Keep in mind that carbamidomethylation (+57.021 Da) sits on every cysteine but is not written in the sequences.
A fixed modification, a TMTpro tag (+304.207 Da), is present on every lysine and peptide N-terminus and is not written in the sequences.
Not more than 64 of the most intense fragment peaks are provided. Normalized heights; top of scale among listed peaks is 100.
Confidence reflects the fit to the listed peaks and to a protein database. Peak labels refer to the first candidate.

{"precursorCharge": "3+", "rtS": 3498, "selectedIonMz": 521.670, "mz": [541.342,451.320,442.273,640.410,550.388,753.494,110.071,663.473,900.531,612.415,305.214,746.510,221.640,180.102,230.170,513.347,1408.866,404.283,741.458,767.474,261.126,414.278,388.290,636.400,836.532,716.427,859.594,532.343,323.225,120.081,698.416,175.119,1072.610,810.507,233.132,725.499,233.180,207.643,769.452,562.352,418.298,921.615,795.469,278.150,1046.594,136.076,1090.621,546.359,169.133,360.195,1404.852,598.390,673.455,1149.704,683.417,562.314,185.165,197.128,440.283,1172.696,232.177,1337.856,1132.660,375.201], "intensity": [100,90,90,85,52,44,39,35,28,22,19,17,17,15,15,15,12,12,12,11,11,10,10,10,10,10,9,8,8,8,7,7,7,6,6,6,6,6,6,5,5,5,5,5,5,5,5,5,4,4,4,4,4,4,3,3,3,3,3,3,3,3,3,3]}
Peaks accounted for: {"451.32": "y1 +K", "550.39": "y2 +V", "663.47": "y3 +L", "810.51": "y4 +M[+15.9949]", "442.27": "b1 +H", "221.64": "b1++", "541.34": "b2 +V", "640.41": "b3 +V", "753.49": "b4 +L", "900.53": "b5 +M[+15.9949]", "746.51": "y4-CH4SO", "859.59": "y5-CH4SO", "836.53": "b5-CH4SO", "414.28": "a1", "513.35": "a2", "612.42": "a3", "725.50": "a4", "233.13": "internal LM[+15.9949]-CO", "261.13": "internal LM[+15.9949]", "360.20": "internal VLM[+15.9949]", "110.07": "immonium H", "305.21": "intact tag"}
Best candidate: HVVLM[+15.9949]LVK (prob. 0.99)
Mods: oxidation on M5
Monoisotopic mass: 1561.9875 Da
Intensity explained: 73%
Backbone bonds with an ion: 7 of 7
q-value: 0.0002
Precursor neutral mass: 1561.988 Da

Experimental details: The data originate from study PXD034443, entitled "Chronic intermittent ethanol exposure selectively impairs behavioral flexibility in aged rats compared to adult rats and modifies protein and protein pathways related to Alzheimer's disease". Material from Rattus norvegicus was analysed. The sample: material: hippocampus; time: young adult (8 weeks old at start); tmt mix: ethanol gavage and water gavage rats; fraction: 21. Proteolysis: trypsin. The mass spectrometer used for acquisition was Q Exactive HF.